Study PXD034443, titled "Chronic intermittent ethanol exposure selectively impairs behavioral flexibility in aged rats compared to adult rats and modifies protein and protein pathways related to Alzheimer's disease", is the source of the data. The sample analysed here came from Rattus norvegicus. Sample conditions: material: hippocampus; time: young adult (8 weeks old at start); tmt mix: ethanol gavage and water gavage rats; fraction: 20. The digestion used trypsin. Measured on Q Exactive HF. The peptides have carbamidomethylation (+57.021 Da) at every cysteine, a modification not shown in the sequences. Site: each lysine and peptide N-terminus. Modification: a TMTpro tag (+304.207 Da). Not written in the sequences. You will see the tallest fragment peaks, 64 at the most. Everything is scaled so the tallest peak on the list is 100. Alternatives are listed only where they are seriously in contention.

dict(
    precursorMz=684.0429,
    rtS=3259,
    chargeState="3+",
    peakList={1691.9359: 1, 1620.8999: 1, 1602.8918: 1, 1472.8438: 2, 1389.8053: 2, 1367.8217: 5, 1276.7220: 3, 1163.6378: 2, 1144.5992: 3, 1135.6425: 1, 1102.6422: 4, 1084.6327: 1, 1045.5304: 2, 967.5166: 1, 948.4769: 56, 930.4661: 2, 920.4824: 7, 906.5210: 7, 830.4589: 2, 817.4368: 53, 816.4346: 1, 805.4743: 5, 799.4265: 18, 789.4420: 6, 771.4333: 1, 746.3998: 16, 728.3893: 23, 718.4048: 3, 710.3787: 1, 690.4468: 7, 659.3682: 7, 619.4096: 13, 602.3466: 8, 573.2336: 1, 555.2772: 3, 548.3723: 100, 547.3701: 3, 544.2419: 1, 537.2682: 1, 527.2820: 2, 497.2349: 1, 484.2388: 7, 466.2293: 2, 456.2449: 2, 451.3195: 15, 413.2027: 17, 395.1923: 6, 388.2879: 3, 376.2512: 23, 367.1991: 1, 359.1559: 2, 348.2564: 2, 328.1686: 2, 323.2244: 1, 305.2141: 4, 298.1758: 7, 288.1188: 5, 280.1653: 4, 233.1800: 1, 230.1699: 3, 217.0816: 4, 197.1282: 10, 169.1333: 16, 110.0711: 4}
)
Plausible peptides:
1. APEGSAMPVTDAAPK, 99%
Elemental formula: C77[13C]14H150N18[15N]4O28S | Calculated monoisotopic mass: 2049.1062 Da | Error: +0.3 ppm | Intensity explained: 89% | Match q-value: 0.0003
Marked peaks: 169.13 [int(PV-28)], 197.13 [int(PV)], 217.08 [int(TD)], 280.17 [int(PVT-18)], 288.12 [int(TDA)], 298.18 [int(PVT)], 305.21 [tag ion], 328.17 [int(MPV)], 348.26 [a1], 359.16 [int(TDAA)], 376.25 [b1], 413.20 [int(PVTD)], 451.32 [y1], 484.24 [int(PVTDA)], 548.37 [y2], 555.28 [int(PVTDAA)], 573.23 [int(PEGSAM)], 602.35 [b3], 619.41 [y3], 659.37 [b4], 690.45 [y4], 718.40 [a5], 728.39 [b5-18], 746.40 [b5], 789.44 [a6], 799.43 [b6-18], 805.47 [y5], 817.44 [b6], 906.52 [y6], 920.48 [a7], 930.47 [b7-18], 948.48 [b7], 1045.53 [b8], 1084.63 [y8-18], 1102.64 [y8], 1144.60 [b9]